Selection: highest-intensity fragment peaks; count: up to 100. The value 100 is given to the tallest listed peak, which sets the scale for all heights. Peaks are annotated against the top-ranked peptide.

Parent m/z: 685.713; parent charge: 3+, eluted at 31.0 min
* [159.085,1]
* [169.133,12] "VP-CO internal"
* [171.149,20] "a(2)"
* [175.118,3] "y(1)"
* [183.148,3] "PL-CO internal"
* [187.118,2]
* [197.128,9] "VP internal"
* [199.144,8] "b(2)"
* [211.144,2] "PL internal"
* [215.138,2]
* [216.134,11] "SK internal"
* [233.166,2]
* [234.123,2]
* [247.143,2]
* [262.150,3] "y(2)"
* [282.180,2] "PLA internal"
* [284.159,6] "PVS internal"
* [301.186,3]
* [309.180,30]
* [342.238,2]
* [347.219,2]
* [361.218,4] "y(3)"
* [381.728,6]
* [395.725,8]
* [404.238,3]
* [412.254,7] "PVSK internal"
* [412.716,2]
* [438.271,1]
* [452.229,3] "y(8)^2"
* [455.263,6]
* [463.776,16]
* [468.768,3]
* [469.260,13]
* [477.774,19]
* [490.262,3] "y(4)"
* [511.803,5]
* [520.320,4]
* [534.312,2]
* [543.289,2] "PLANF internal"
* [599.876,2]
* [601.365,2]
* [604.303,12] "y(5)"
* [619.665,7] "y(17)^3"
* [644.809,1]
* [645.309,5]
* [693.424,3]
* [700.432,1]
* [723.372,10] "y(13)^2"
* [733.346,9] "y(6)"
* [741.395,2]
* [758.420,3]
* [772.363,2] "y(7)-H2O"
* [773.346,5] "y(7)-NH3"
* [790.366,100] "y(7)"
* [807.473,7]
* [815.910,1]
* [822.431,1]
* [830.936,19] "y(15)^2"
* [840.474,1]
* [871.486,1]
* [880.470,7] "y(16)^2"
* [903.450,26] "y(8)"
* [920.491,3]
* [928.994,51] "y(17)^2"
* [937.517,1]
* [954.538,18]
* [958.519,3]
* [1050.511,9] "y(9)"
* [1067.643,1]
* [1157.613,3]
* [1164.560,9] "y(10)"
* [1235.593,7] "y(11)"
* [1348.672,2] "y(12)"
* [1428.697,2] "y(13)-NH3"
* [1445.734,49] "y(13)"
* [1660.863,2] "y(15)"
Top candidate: VVPVSKPLANFIGENEVSR (99%)
Modifications: none
Molecular formula: C92H151N25O28
Monoisotopic mass: 2054.1160 Da
Intensity explained: 69%
Backbone bonds with an ion: 16 of 18
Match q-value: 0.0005
Taxon: Arabidopsis thaliana
Measured neutral mass: 2054.117 Da
Residues the ladder does not order: S5-K6

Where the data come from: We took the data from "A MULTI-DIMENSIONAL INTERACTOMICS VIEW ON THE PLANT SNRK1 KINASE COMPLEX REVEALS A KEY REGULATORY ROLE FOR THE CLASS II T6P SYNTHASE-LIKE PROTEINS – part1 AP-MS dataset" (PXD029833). The material is from Arabidopsis thaliana. Proteins were cut into peptides with trypsin.